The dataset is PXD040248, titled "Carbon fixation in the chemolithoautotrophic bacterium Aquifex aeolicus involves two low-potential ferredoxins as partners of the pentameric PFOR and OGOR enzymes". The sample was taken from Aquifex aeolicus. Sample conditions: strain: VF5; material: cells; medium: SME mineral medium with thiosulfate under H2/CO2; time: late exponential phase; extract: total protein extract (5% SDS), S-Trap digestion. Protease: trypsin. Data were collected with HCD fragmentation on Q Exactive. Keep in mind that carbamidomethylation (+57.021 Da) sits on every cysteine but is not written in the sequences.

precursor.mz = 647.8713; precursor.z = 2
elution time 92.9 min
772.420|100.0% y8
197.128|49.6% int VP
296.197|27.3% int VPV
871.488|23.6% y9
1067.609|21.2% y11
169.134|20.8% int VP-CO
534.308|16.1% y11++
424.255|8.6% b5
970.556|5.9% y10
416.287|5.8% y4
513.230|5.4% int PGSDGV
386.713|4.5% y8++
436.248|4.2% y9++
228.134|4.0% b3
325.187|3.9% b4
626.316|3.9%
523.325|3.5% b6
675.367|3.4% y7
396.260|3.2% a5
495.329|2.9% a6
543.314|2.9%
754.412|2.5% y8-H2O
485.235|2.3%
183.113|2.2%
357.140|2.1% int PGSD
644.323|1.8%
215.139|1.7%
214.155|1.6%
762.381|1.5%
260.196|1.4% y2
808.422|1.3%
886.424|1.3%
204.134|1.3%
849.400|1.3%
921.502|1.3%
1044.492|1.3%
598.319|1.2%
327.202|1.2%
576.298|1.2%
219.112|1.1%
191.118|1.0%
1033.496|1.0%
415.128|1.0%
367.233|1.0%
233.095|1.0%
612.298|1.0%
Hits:
* AGVPVVPGSDGVLK (0.99)
Modified residues: none
Theoretical neutral mass: 1293.7293 Da
Precursor mass error: -0.9 ppm
Explained intensity: 90%
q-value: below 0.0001
Organism: Aquifex aeolicus
Residues the ladder does not order: A1-V3, G8-D10, G11-V12, L13-K14